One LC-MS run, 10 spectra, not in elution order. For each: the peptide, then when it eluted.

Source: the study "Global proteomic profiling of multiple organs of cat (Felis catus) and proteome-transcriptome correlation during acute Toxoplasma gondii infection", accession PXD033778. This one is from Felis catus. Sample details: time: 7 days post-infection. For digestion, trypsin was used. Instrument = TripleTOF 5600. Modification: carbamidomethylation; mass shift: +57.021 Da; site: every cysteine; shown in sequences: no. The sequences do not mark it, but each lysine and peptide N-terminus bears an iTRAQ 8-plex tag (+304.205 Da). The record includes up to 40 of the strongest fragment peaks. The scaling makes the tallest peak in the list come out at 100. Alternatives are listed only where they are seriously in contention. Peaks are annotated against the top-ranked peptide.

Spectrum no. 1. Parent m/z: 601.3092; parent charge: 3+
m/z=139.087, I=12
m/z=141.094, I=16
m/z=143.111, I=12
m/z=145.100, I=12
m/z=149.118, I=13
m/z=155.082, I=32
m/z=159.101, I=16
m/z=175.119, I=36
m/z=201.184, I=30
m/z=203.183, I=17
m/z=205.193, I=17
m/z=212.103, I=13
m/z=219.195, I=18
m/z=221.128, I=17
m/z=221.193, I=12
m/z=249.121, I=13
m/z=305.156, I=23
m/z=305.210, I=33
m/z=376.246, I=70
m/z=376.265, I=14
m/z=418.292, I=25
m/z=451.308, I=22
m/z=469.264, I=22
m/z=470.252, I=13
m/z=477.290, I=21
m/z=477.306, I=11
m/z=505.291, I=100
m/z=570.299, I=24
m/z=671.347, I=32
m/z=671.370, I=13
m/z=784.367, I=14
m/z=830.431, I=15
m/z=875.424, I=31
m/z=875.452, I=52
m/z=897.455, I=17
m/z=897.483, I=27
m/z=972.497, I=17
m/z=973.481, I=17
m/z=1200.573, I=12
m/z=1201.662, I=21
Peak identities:
ion	m/z
y1+ +R	175.119
y4+ +FTF	570.299
y5+ +T	671.347
y7+ +GF	875.452
y8+ +P	972.497
y12+	1200.573
b1+ +A	376.246
b2+ +E	505.291
b7+	830.431
y2-NH3+	305.156
a2+	477.290
PG internal	155.082
PGG internal	212.103
FT-CO internal	221.128
FT internal	249.121
tag ion	305.210
Putative peptide: AEPGGGGPGFTFTFR
Probability: 99%
Alternative assignments: none
RT (min): 38.3

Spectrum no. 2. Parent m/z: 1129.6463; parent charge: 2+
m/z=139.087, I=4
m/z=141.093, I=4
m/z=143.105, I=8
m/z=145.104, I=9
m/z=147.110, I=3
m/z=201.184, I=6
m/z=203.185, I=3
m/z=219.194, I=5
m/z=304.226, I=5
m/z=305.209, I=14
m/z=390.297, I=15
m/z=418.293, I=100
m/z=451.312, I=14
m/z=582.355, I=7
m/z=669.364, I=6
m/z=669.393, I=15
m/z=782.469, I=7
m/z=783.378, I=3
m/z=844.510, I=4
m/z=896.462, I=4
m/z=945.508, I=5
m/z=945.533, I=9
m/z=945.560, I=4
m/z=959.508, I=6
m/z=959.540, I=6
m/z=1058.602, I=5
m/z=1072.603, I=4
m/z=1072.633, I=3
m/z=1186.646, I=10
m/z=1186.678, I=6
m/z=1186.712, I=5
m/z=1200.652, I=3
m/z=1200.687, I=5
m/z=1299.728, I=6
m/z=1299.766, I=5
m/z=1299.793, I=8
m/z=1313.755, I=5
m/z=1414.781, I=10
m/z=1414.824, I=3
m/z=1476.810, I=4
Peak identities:
ion	m/z
y1+ +K	451.312
y2+ +M	582.355
y3+ +S	669.393
y4+ +L	782.469
y5+ +Y	945.533
y6+ +L	1058.602
y8+ +GA	1186.678
y9+ +L	1299.766
y10+ +D	1414.781
b1+ +L	418.293
b5+	844.510
b6+ +D	959.540
b7+ +L	1072.633
b9+ +GA	1200.687
b10+ +L	1313.755
b11+ +Y	1476.810
a1+	390.297
tag ion	305.209
Putative peptide: LPETVDLGALYLSMK
Probability: 99%
Alternative assignments: none
RT (min): 51.0

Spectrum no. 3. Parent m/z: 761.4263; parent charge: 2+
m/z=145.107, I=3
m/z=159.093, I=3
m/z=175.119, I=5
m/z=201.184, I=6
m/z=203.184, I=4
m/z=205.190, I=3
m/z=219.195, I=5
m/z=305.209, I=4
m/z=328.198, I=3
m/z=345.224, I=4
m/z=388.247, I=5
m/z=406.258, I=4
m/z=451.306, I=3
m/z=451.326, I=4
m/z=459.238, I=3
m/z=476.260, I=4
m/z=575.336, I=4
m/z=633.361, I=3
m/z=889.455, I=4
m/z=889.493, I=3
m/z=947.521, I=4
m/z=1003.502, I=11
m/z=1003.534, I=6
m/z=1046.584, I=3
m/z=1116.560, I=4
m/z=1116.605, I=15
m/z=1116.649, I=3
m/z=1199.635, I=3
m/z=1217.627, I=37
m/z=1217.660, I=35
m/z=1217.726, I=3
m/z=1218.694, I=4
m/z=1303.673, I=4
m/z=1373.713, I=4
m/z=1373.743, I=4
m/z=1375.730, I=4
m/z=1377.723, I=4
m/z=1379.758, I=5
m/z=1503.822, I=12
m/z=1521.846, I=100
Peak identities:
ion	m/z
y1+ +R	175.119
y3+ +GI	345.224
y4+ +M	476.260
y5+ +V	575.336
y7+ +QW	889.455
y8+ +N	1003.502
y9+ +L	1116.605
b1+ +T	406.258
b5+	947.521
b6+ +V	1046.584
y3-NH3+	328.198
y4-NH3+	459.238
b8-NH3+	1217.627
p+	1521.846
imm. W	159.093
tag ion	305.209
Putative peptide: TLNQWVMGIR
Probability: 99%
Alternative assignments: none
RT (min): 41.5

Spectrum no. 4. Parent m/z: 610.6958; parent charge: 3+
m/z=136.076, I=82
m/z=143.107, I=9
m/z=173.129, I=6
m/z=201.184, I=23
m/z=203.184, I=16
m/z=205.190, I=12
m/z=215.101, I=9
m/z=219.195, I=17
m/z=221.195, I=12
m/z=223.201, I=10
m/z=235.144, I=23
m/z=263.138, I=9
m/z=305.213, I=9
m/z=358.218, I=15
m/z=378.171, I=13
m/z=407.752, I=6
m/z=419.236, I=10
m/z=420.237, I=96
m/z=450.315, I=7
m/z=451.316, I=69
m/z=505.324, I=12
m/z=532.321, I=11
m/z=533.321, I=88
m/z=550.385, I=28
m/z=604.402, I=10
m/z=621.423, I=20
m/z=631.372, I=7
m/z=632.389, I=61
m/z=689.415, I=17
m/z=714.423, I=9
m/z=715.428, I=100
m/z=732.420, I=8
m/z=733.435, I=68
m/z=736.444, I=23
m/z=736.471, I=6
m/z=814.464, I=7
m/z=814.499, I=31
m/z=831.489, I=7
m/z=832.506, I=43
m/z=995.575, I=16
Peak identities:
ion	m/z
y1+ +K	451.316
y2+ +V	550.385
y3+ +A	621.423
y4+ +D	736.444
b1+ +D	420.237
b2+ +L	533.321
b3+ +V	632.389
b4+ +T	733.435
b5+ +V	832.506
b6+ +Y	995.575
b4-H2O+	715.428
b5-H2O+	814.499
a2+	505.324
a3+	604.402
VD internal	215.101
VY-CO internal	235.144
VY internal	263.138
imm. Y	136.076
tag ion	305.213
Putative peptide: DLVTVYVDAVK
Probability: 99%
Alternative assignments: none
RT (min): 41.2

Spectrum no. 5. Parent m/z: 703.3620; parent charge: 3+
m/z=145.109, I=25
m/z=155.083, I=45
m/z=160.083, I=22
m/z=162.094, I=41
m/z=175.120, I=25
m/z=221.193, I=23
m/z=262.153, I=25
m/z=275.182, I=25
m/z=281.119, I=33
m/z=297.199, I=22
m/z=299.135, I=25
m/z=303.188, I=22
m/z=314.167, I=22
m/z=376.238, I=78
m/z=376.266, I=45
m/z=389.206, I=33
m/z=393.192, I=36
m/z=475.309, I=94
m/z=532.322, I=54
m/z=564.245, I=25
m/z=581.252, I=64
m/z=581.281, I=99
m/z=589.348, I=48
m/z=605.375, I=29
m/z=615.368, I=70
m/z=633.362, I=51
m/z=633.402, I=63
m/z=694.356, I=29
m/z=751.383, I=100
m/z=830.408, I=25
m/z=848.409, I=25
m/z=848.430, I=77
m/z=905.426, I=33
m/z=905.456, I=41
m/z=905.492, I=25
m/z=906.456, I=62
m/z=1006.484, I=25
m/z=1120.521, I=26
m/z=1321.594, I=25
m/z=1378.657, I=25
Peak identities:
ion	m/z
y1+ +R	175.120
y2+ +S	262.153
y3+ +M	393.192
y5+ +ST	581.281
y6+ +I	694.356
y7+ +G	751.383
y8+ +P	848.430
y9+ +G	905.456
y10+ +T	1006.484
y12+ +GG	1120.521
y15+ +GSG	1321.594
y16+ +G	1378.657
b2+ +AV	475.309
y5-NH3+	564.245
y8-H2O+	830.408
b4-H2O+	615.368
PG internal	155.083
PGGS internal	299.135
Putative peptide: AVGTPGGSGGGTGPGISTMSR
Probability: 99%
Alternative assignments: none
RT (min): 22.9

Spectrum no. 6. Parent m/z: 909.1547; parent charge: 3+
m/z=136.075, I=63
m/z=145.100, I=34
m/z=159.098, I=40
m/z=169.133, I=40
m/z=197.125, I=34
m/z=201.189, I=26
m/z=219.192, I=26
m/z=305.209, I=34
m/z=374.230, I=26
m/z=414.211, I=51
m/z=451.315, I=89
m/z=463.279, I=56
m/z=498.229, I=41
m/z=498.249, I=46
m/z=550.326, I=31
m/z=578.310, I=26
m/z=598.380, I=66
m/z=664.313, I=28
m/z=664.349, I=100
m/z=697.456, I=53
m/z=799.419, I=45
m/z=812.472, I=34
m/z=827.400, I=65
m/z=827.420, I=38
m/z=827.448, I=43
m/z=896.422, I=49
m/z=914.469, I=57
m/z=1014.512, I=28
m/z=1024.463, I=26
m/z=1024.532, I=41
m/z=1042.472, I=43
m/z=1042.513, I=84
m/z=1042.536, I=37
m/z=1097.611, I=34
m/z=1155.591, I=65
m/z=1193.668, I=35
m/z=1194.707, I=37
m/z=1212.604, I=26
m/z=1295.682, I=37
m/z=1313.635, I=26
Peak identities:
ion	m/z
y1+ +K	451.315
y2+ +F	598.380
y3+ +V	697.456
y4+ +D	812.472
y6+ +VW	1097.611
b2+ +SA	463.279
b4+ +SN	664.349
b5+ +Y	827.420
b6+ +S	914.469
b7+ +Q	1042.513
b8+ +L	1155.591
b9+ +G	1212.604
b10+ +T	1313.635
b6-H2O+	896.422
a5+	799.419
a7+	1014.512
PVWD internal	498.229
imm. Y	136.075
tag ion	305.209
Putative peptide: SASNYSQLGTFAPVWDVFK
Probability: 99%
Alternative assignments: none
RT (min): 51.2

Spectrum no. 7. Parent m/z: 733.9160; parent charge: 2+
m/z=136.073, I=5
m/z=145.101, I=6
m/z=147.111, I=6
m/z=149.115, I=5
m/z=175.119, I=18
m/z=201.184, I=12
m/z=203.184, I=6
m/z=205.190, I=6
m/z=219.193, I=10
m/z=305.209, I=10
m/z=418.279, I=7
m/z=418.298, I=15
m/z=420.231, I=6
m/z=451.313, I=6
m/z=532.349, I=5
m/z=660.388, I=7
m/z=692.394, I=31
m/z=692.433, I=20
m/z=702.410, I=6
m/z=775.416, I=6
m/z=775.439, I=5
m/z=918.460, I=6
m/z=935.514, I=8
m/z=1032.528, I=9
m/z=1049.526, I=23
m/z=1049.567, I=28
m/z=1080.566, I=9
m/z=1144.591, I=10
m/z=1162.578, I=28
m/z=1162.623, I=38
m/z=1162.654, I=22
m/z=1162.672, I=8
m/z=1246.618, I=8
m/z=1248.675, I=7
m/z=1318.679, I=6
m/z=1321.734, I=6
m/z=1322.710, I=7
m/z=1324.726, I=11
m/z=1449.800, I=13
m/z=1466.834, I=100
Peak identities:
ion	m/z
y1+ +R	175.119
y9+	1049.526
b1+ +I	418.298
b2+ +N	532.349
b3+ +Q	660.388
b4+ +D	775.416
b7+ +GTF	1080.566
y8-NH3+	918.460
y9-NH3+	1032.528
tag ion	305.209
Putative peptide: INQDGTFLVR
Probability: 99%
Alternative assignments: none
RT (min): 31.0

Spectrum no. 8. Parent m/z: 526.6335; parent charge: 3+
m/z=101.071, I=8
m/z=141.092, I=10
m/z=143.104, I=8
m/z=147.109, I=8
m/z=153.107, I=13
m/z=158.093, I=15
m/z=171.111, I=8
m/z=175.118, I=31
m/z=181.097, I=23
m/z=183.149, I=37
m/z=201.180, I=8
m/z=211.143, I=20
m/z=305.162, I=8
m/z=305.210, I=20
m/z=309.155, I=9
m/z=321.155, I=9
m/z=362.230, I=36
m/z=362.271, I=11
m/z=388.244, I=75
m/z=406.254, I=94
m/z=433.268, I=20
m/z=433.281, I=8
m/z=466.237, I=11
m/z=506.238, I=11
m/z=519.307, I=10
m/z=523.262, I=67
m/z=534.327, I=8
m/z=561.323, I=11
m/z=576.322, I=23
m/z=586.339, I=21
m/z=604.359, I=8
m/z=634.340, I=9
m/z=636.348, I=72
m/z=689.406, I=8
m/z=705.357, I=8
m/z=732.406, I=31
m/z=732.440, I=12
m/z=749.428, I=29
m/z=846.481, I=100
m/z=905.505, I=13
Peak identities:
ion	m/z
y1+ +R	175.118
y4+ +SGF	466.237
y5+ +G	523.262
y6+ +L	636.348
y7+ +L	749.428
y8+ +P	846.481
b1+ +T	406.254
b3+ +PT	604.359
b4+ +Q	732.406
y1-NH3+	158.093
y2-NH3+	305.162
y5-NH3+	506.238
b3-H2O+	586.339
LG internal	171.111
PL-CO internal	183.149
PL internal	211.143
imm. Q	101.071
tag ion	305.210
Putative peptide: TPTQPLLGSGFR
Probability: 99%
Alternative assignments: none
RT (min): 31.0

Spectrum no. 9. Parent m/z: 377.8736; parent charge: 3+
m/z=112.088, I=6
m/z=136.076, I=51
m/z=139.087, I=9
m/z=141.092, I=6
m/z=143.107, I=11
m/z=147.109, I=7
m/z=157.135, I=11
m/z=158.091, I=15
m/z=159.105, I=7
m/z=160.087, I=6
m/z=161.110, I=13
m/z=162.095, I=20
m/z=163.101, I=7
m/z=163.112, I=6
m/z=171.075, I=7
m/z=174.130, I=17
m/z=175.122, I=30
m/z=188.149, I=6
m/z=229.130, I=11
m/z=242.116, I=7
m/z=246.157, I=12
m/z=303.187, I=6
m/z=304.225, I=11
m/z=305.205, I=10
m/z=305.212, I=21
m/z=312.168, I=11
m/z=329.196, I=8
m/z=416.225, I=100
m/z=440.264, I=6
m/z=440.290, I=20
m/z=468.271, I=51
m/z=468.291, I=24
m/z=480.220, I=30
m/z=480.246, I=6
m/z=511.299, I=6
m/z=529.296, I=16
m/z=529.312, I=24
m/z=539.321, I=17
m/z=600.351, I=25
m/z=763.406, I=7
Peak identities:
ion	m/z
y1+ +R	175.122
y2+ +A	246.157
y4+ +SM(ox)	480.220
b1+ +Y	468.271
b2+ +A	539.321
y1-NH3+	158.091
y2-NH3+	229.130
y3-CH4SO+	329.196
y4-CH4SO+	416.225
y5-CH4SO+	529.312
y6-CH4SO+	600.351
imm. R-NH3	112.088
imm. Y	136.076
tag ion	305.212
Putative peptide: YAISM(ox)AR
Probability: 99%
Alternative assignments: none
RT (min): 18.5

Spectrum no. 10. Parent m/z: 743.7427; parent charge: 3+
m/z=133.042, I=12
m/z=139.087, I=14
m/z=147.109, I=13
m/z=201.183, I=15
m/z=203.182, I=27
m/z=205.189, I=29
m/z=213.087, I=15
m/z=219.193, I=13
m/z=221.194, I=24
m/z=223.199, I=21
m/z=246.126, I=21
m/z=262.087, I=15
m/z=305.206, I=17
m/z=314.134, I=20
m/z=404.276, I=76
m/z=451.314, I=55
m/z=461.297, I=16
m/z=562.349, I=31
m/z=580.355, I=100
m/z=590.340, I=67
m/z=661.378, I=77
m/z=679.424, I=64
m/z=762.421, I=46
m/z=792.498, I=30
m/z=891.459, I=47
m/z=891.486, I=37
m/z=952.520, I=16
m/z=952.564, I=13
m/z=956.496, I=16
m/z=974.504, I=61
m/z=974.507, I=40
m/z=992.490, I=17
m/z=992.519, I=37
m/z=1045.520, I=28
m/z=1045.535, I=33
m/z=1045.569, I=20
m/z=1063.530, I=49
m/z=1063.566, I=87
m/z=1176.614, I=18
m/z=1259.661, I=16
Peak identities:
ion	m/z
y1+ +K	451.314
y2+ +E	580.355
y3+ +V	679.424
y4+ +L	792.498
y5+ +C	952.520
b1+ +V	404.276
b2+ +G	461.297
b3+ +E	590.340
b4+ +A	661.378
b5+ +T	762.421
b6+ +E	891.459
b7+ +T	992.519
b9+ +AL	1176.614
b7-H2O+	974.507
b8-H2O+	1045.535
b10-H2O+	1259.661
a3+	562.349
imm. C(cam)	133.042
Putative peptide: VGEATETALTCLVEK
Probability: 99%
Alternative assignments: none
RT (min): 44.0